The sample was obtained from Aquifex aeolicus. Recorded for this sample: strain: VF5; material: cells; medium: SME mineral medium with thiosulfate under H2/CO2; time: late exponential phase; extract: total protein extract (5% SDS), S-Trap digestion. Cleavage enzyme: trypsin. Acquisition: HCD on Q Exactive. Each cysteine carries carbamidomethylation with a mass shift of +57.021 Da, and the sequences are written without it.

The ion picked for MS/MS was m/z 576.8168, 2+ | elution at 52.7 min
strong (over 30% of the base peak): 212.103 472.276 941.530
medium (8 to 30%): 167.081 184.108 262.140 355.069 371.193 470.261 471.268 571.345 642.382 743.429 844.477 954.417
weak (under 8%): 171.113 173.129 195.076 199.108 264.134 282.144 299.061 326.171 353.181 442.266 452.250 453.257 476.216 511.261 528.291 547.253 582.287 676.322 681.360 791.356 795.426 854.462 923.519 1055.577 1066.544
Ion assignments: 262.140 -> y(2) +DK; 472.276 -> y(4) +PI; 571.345 -> y(5) +V; 642.382 -> y(6) +A; 743.429 -> y(7) +T; 844.477 -> y(8) +T; 941.530 -> y(9) +P; 471.268 -> y(9)(2+); 1055.577 -> y(10) +N; 528.291 -> y(10)(2+); 212.103 -> b(2) +PN; 582.287 -> b(6); 681.360 -> b(7) +V; 923.519 -> y(9)-H2O; 195.076 -> b(2)-NH3; 184.108 -> a(2); 171.113 -> int. AV; 199.108 -> int. PT; 326.171 -> int. PID; 371.193 -> int. PTTA; 470.261 -> int. PTTAV
Top candidate: PNPTTAVPIDK
ID confidence: 99%
Mass error: +0.4 ppm | Intensity explained: 81% | Backbone bonds with an ion: 8 of 10 | From protein: Hydrogenase small subunit (mbhS1, O66894) | Precursor neutral mass: 1151.619 Da